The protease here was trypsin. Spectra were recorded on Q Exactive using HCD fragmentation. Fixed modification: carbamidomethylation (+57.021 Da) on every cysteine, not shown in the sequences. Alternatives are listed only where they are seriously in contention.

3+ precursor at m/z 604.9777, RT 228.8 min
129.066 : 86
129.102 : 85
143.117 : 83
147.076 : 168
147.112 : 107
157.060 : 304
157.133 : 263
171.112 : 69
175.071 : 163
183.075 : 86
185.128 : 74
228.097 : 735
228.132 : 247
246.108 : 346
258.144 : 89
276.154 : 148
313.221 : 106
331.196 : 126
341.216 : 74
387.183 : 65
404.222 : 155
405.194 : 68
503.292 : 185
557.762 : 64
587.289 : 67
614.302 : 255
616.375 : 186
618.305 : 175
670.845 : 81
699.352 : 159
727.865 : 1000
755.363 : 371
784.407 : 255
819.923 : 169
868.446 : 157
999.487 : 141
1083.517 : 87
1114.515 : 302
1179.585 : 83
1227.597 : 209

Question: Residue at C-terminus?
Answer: K = lysine.

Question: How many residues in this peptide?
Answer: The peptide is 17 residues long.

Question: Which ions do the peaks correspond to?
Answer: y1 = 147.112 | y2 = 276.154 | y3 = 405.194 | y5 = 618.305 | y6 = 755.363 | y7 = 868.446 | y8 = 999.487 | y9 = 1114.515 | y9 2+ = 557.762 | y10 = 1227.597 | y10 2+ = 614.302 | y11 2+ = 670.845 | y12 2+ = 699.352 | y13 2+ = 727.865 | y14 2+ = 784.407 | y15 2+ = 819.923 | b2 = 175.071 | b3 = 246.108 | y1-H2O = 129.102 | y2-H2O = 258.144 | y3-H2O = 387.183 | b2-H2O = 157.060 | b3-H2O = 228.097 | a2 = 147.076 | internal IG-CO = 143.117 | internal AI-CO = 157.133 | internal IG = 171.112 | internal AI = 185.128 | internal IGG = 228.132 | internal IGGI = 341.216

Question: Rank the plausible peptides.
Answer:
* SSAIGGILDMIHNVEEK (prob. 0.99)

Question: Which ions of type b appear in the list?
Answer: b2 and b3.

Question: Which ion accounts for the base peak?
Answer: m/z 727.865 is assigned as y13 2+, that is, the last 13 residues (GGILDMIHNVEEK), charge 2+.